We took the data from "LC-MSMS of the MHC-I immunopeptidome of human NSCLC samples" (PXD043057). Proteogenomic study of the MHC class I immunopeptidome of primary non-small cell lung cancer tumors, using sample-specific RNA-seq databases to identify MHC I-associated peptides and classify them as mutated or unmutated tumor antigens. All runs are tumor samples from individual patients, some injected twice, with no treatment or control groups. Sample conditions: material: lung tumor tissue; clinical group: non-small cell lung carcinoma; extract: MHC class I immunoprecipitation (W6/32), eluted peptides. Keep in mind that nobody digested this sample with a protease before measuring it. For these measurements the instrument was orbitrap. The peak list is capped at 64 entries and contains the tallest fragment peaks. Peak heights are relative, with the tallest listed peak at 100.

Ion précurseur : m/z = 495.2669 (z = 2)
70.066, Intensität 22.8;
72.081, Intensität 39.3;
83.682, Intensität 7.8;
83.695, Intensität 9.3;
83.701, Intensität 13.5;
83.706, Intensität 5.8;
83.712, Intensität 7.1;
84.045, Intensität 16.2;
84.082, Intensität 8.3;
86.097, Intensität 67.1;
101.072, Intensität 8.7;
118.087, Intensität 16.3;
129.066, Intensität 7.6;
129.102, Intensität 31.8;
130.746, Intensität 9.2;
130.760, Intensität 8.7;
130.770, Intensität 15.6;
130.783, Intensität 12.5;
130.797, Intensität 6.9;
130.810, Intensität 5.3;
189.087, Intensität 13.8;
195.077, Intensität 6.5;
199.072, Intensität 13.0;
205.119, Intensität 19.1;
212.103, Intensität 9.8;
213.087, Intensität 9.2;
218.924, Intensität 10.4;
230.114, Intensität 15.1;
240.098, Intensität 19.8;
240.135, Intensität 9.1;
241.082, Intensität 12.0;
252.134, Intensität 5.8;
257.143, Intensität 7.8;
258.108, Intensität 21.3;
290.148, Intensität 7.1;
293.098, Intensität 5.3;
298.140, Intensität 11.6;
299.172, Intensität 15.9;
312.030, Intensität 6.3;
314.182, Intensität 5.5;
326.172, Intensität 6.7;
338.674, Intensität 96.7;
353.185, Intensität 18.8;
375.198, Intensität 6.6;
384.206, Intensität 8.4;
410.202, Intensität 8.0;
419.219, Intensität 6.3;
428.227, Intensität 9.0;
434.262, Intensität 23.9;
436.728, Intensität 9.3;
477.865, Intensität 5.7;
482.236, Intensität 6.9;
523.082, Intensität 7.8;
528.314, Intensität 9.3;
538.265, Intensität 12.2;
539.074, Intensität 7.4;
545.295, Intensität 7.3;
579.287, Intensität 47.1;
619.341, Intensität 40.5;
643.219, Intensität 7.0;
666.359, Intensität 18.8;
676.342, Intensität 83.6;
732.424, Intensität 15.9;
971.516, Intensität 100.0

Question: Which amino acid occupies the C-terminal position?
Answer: Residue: valine (V).

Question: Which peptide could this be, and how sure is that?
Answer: QEIGQKTSV
Reliability: 99%
Alternatives: none found

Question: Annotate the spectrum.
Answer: 86.097: imm L/I | 619.341: y6 | 72.081: imm V | 434.262: y4 | 258.108: b2 | 240.098: b2-H2O | 205.119: y2 | 666.359: b6-H2O | 353.185: b3-H2O | 118.087: y1 | 84.045: imm E-H2O | 732.424: y7 | 299.172: int IGQ | 230.114: a2 | 538.265: b5-H2O | 241.082: b2-NH3 | 436.728: b8^2+ | 101.072: a1 | 384.206: b7-H2O^2+ | 84.082: imm K-NH3 | 410.202: b4-H2O | 545.295: y5-NH3 | 314.182: int GQK

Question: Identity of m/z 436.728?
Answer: The peak at m/z 436.728 is the ion b8^2+, which here means the first 8 residues (QEIGQKTS), charge 2+.